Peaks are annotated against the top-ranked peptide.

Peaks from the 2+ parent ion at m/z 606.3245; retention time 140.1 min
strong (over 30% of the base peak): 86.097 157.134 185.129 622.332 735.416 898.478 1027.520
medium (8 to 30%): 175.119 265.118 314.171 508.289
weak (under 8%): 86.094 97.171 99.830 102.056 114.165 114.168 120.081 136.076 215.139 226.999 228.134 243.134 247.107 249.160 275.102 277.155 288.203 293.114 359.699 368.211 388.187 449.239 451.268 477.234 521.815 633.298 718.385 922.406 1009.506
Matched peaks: 86.097 is immonium L/I, 102.056 is immonium E, 136.076 is immonium Y, 157.134 is a_2, 175.119 is y_1, 185.129 is b_2, 215.139 is internal-IE-CO, 228.134 is internal-LN, 243.134 is internal-IE, 249.160 is internal-YL-CO, 265.118 is internal-EY-CO, 275.102 is internal-EY-H2O, 277.155 is internal-YL, 288.203 is y_2, 293.114 is internal-EY, 314.171 is b_3, 359.699 is y_6-NH3++, 368.211 is y_6++, 449.239 is a_4, 451.268 is y_3, 477.234 is b_4, 508.289 is y_4, 622.332 is y_5, 718.385 is y_6-NH3, 735.416 is y_6, 898.478 is y_7, 1009.506 is y_8-H2O, 1027.520 is y_8
Best match: AIEYLNGYLR
Chance of being right: 0.99
Backbone bonds with an ion: 8 of 9
Measured neutral mass: 1210.634 Da

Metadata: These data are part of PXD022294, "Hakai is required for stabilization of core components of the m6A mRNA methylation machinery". Source species: Drosophila melanogaster. Sample conditions: strain: S2R+; material: cells; genotype: control knockdown (lacZ dsRNA). Proteolysis: trypsin. Data were collected with HCD fragmentation on Q Exactive Plus.